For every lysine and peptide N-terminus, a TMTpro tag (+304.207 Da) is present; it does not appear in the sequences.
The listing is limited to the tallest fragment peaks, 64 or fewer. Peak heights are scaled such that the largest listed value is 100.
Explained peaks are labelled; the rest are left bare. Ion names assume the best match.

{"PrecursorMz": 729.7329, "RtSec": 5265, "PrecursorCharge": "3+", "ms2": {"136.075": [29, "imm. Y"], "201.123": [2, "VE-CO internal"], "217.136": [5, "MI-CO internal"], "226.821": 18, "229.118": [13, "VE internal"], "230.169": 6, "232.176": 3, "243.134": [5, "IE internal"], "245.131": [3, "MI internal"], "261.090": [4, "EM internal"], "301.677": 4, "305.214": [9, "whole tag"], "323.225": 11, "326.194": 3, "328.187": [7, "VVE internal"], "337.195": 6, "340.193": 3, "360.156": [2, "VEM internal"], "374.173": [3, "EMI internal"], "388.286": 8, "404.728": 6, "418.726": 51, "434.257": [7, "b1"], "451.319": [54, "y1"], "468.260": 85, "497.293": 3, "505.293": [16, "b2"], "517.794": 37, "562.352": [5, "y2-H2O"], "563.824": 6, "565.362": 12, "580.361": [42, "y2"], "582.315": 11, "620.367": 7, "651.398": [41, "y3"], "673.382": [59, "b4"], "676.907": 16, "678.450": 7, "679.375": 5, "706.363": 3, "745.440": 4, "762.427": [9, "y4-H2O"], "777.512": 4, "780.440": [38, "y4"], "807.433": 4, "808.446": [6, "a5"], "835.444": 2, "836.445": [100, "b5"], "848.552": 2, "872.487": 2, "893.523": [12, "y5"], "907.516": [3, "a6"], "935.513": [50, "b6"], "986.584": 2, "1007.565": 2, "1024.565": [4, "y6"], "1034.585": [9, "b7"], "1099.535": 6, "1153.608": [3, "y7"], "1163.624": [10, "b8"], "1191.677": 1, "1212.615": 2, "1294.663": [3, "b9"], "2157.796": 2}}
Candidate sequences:
* EAPAYVVEMIEAEK, 99%
Formula: C86[13C]14H161N17[15N]4O30S; Error: -1.0 ppm; Explained intensity: 62%; Bonds covered: 12 of 13; Protein: Sensory/regulatory protein RpfC (Bd3430, Q6MHV5); Residues: 643-656; Measured neutral mass: 2186.177 Da

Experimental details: This sample is of Bdellovibrio bacteriovorus HD100 origin. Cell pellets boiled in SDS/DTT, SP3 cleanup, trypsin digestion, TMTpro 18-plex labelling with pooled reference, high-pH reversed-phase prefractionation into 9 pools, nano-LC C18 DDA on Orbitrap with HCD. Recorded for this sample: strain: HD100 and K-12 MG1655; material: cell pellet; genotype: wild type; medium: Ca/HEPES buffer. The digestion used trypsin. MS instrument: Orbitrap Fusion Lumos.